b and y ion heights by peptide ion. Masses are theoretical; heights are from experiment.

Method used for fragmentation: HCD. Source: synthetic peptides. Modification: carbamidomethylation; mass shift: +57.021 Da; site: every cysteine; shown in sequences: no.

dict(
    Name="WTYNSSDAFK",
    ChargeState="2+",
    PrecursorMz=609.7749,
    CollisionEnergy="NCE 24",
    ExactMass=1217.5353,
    mz=[147.113, 288.134, 294.181, 365.218, 451.198, 466.211, 480.245, 565.241, 567.277, 654.309, 768.352, 854.332, 931.416, 1032.463, 1072.437],
    rel=[8, 33, 7, 8, 1, 4, 5, 2, 9, 14, 32, 1, 100, 38, 2],
    annotation=["y1", "b2", "y2", "y3", "b3", "y8^2", "y4", "b4", "y5", "y6", "y7", "b7", "y8", "y9", "b9"]
)

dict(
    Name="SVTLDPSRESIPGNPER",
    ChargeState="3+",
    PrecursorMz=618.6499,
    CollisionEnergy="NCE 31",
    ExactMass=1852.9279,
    mz=[175.119, 187.108, 288.155, 335.169, 401.214, 515.257, 516.266, 572.279, 577.799, 621.315, 669.331, 669.842, 670.346, 727.355, 782.416, 783.897, 834.421, 869.448, 985.495, 998.490, 1072.527, 1185.611],
    rel=[16, 21, 7, 23, 6, 3, 2, 9, 2, 2, 61, 100, 69, 23, 4, 19, 64, 3, 2, 2, 7, 4],
    annotation=["y1", "b2", "b3", "y6^2", "y3", "y4", "b5", "y5", "y10^2", "y11^2", "y6", "y12^2", "b13^2", "y13^2", "y7", "y14^2", "y15^2", "y8", "b9", "y9", "b10", "b11"]
)

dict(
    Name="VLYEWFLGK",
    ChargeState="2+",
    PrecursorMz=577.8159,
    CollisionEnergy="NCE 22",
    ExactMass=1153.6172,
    mz=[147.113, 204.134, 213.160, 317.218, 376.223, 464.287, 471.740, 505.266, 528.282, 650.366, 691.345, 779.409, 838.413, 942.472, 951.497, 1055.556],
    rel=[1, 10, 76, 4, 7, 5, 23, 4, 7, 13, 2, 16, 2, 100, 3, 9],
    annotation=["y1", "y2", "b2", "y3", "b3", "y4", "y7^2", "b4", "y8^2", "y5", "b5", "y6", "b6", "y7", "b7", "y8"]
)

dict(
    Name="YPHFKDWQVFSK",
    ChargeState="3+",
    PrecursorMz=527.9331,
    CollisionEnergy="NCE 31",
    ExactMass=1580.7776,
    mz=[147.113, 234.145, 261.123, 381.213, 397.713, 398.182, 480.282, 487.730, 519.274, 551.759, 592.809, 601.293, 608.340, 661.338, 709.864, 788.373, 794.420, 909.446, 1037.542, 1184.610],
    rel=[31, 43, 33, 48, 5, 12, 52, 2, 12, 5, 43, 7, 19, 100, 45, 2, 12, 19, 12, 12],
    annotation=["y1", "y2", "b2", "y3", "y6^2", "b3", "y4", "b7^2", "y8^2", "b8^2", "y9^2", "b9^2", "y5", "y10^2", "y11^2", "b6", "y6", "y7", "y8", "y9"]
)

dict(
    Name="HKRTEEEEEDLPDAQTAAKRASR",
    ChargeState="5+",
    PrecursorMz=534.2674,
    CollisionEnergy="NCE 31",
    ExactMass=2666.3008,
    mz=[175.119, 333.188, 344.714, 353.872, 380.233, 424.565, 428.521, 430.757, 455.723, 494.786, 520.244, 530.305, 584.765, 587.818, 636.344, 642.279, 698.821, 804.860],
    rel=[3, 1, 2, 1, 5, 55, 1, 21, 4, 18, 11, 40, 13, 47, 76, 100, 34, 4],
    annotation=["y1", "y3", "y6^2", "y10^3", "y7^2", "y12^3", "b10^3", "y8^2", "b7^2", "y9^2", "b8^2", "y10^2", "b9^2", "y11^2", "y12^2", "b10^2", "b11^2", "b13^2"]
)

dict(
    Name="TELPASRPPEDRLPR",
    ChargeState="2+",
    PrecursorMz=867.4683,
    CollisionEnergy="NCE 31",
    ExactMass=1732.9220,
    mz=[175.119, 231.098, 272.172, 385.256, 541.357, 656.384, 675.344, 695.881, 752.423, 755.405, 780.412, 979.532, 1078.553, 1193.580],
    rel=[11, 12, 16, 19, 100, 22, 10, 6, 75, 31, 29, 22, 25, 78],
    annotation=["y1", "b2", "y2", "y3", "y4", "y5", "b12^2", "y12^2", "y13^2", "b7", "b14^2", "y8", "b10", "b11"]
)

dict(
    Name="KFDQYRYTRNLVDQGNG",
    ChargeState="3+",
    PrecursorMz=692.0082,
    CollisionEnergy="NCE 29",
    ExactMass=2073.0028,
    mz=[190.082, 247.104, 276.171, 375.162, 391.198, 501.246, 519.256, 551.769, 589.258, 629.820, 686.841, 743.383, 778.384, 792.918, 838.421, 842.414, 850.431, 899.927, 914.460, 942.971, 973.461, 999.993],
    rel=[18, 5, 6, 9, 8, 1, 1, 3, 3, 1, 4, 12, 4, 23, 3, 45, 100, 32, 35, 68, 63, 3],
    annotation=["y2", "y3", "b2", "y4", "b3", "b7^2", "b4", "b8^2", "y6", "b9^2", "b10^2", "b11^2", "y13^2", "b12^2", "b6", "y14^2", "b13^2", "y15^2", "b14^2", "b15^2", "y16^2", "b16^2"]
)

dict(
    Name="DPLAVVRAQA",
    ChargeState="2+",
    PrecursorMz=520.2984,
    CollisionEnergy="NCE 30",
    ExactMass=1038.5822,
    mz=[213.087, 326.171, 397.208, 445.252, 462.785, 475.775, 496.277, 544.320, 643.389, 714.426, 822.483, 827.510],
    rel=[32, 43, 36, 9, 8, 3, 9, 43, 87, 100, 3, 35],
    annotation=["b2", "b3", "b4", "y4", "y9^2", "b9^2", "b5", "y5", "y6", "y7", "b8", "y8"]
)

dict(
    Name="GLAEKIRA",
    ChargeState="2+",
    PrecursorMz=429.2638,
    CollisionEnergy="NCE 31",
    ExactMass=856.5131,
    mz=[171.113, 242.150, 244.171, 246.156, 308.692, 344.211, 359.240, 384.740, 400.753, 487.335, 616.378, 687.415],
    rel=[36, 12, 4, 7, 10, 43, 18, 4, 13, 51, 58, 100],
    annotation=["b2", "b3", "y4^2", "y2", "y5^2", "y6^2", "y3", "b7^2", "y7^2", "y4", "y5", "y6"]
)

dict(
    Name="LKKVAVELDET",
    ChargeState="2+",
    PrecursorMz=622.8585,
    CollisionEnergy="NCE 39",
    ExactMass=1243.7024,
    mz=[120.066, 242.186, 249.108, 320.231, 364.135, 370.281, 384.753, 441.295, 469.350, 498.808, 540.387, 639.455, 768.498, 881.582, 996.609, 1003.531, 1125.651],
    rel=[100, 45, 12, 3, 4, 30, 9, 3, 36, 12, 28, 30, 29, 7, 12, 3, 3],
    annotation=["y1", "b2", "y2", "b6^2", "y3", "b3", "b7^2", "b8^2", "b4", "b9^2", "b5", "b6", "b7", "b8", "b9", "y9", "b10"]
)